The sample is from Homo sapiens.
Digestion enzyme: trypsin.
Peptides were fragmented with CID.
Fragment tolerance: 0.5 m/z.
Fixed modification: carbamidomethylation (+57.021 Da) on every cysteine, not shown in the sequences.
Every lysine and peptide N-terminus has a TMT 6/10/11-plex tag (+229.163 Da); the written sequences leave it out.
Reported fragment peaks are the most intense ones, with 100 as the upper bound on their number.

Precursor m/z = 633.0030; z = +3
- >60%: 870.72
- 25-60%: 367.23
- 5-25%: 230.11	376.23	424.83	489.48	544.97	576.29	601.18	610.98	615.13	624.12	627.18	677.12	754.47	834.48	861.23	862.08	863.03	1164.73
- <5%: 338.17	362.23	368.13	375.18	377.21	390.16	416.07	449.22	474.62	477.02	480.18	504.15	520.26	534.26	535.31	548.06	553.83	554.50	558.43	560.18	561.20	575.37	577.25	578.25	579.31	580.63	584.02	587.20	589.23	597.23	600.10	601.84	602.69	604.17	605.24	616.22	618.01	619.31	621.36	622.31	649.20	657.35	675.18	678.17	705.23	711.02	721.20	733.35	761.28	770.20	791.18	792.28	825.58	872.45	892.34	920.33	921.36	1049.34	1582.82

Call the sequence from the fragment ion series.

Precursor m/z 633.0030 at 3+ works out to 1895.987 Da neutral mass.

Series: b; read from: N-terminus; start: a proton (1.007):
b1 390.16: +389.15 = C(+57.02) with the terminal +229.16
b2 477.02: +86.86 = S
b3 548.06: +71.04 = A
b4 677.12: +129.06 = E
b5 791.18: +114.06 = N
b6 920.33: +129.15 = E
b7 1049.34: +129.01 = E
Gap from the last b ion to MH+ - H2O: 829.64 = a gap of unknown composition

Reading, N- to C-terminus: CSAENEE<gap 829.64> (unresolved stretches are given as masses).

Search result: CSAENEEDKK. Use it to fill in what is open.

DK(tmt)K(tmt) weighs 829.543, for the gap of 829.64.
The peptide's calculated mass is 1895.987 Da.

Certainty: secure
What each peak is:
362.23 a1+
367.23 y2++
376.23 y1+
377.21 y1+ isotope
390.16 b1+
424.83 y3++
477.02 b2+
489.48 y4++
548.06 b3+
610.98 y6++
627.18 precursor-H2O+++
675.18 y7++
677.12 b4+
678.17 b4+ isotope
711.02 y8++
733.35 y2+
754.47 y9++
761.28 b9++
791.18 b5+
792.28 b5+ isotope
920.33 b6+
921.36 b6+ isotope
1049.34 b7+